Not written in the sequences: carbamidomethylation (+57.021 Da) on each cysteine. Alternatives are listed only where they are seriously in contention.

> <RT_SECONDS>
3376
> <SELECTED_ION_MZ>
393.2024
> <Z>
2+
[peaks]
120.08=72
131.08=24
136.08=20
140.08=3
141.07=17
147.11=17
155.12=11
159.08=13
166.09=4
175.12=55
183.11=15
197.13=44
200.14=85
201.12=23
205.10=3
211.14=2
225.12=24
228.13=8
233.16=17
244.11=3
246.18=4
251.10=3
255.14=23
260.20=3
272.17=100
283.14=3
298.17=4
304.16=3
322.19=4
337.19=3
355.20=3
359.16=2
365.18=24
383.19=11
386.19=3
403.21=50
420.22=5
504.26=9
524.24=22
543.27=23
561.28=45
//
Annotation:
y_1	175.12
y_2	272.17
y_3	403.21
y_4	504.26
y_5	561.28
b_2	225.12
b_4	383.19
y_2-NH3	255.14
y_3-NH3	386.19
y_5-H2O	543.27
b_4-H2O	365.18
a_2	197.13
a_4	355.20
internal GT-CO	131.08
internal GT-H2O	141.07
internal GT	159.08
Call: (-17.03)-QLGTMPR, probability 99%
Modifications: cyclisation to pyroglutamate on the N-terminus
Chemical formula: C33H56N10O10S
Calculated mass: 784.3902 Da
Error: +0.1 ppm
Bond coverage: 5 of 6
From protein: Glial fibrillary acidic protein (Gfap, P03995)
Residues: 27-33
Protein's organism: Mus musculus
Measured neutral mass: 784.390 Da
Residues whose order the peaks leave open: Q1-L2

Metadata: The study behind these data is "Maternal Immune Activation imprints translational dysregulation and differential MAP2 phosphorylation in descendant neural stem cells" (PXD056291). Taxon: Mus musculus. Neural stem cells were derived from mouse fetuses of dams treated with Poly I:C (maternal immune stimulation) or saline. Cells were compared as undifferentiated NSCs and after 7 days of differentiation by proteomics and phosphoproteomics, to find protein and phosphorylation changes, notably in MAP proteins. The digestion used trypsin. The instrument in this experiment was Q Exactive.